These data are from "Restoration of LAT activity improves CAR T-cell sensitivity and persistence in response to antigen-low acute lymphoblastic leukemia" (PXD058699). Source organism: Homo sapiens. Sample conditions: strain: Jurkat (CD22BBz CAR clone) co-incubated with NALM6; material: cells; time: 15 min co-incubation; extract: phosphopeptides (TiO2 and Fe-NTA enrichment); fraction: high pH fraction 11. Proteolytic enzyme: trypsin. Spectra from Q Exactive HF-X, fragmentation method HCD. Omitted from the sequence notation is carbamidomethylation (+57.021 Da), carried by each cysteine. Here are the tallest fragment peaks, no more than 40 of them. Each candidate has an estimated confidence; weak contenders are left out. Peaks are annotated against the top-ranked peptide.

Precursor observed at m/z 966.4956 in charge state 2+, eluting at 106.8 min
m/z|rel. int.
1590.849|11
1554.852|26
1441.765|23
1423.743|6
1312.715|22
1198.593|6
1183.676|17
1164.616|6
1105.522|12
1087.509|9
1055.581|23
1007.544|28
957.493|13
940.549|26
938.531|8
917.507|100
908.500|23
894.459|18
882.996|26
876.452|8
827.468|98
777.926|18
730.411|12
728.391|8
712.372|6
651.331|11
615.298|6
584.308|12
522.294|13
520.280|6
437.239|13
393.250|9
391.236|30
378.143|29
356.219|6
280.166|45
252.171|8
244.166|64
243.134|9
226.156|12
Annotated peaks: y_2 +PK at 244.166 | y_3 +F at 391.236 | y_4 +E at 520.280 | y_6 +PL at 730.411 | y_7 +P at 827.468 | y_8 +I at 940.549 | y_9 +D at 1055.581 | y_10 +K at 1183.676 | y_11 +E at 1312.715 | y_12 +E at 1441.765 | y_13 +L at 1554.852 | y_13(2+) at 777.926 | y_15(2+) +PI at 882.996 | b_3 +S(+79.97)PI at 378.143 | b_9 at 1105.522 | y_2-18 at 226.156 | y_12-18 at 1423.743 | b_3-98 at 280.166 | b_4-98 at 393.250 | b_5-98 at 522.294 | b_6-98 at 651.331 | b_8-98 at 894.459 | b_9-98 at 1007.544 | b_9-18 at 1087.509 | b_14-98 at 1590.849 | parent-98(2+) at 917.507 | parent-18(2+) at 957.493 | internal LE at 243.134 | internal ILE at 356.219 | internal PPLE at 437.239 | internal PPLEF at 584.308
Shortlist:
1. S(+79.97)PILEEKDIPPLEFPK, probability 99%
Calculated mass: 1930.9693 Da
Precursor mass error: +3.8 ppm
Organism: Homo sapiens
Stretches of unproven order: P2-I3, P11-L12, P15-K16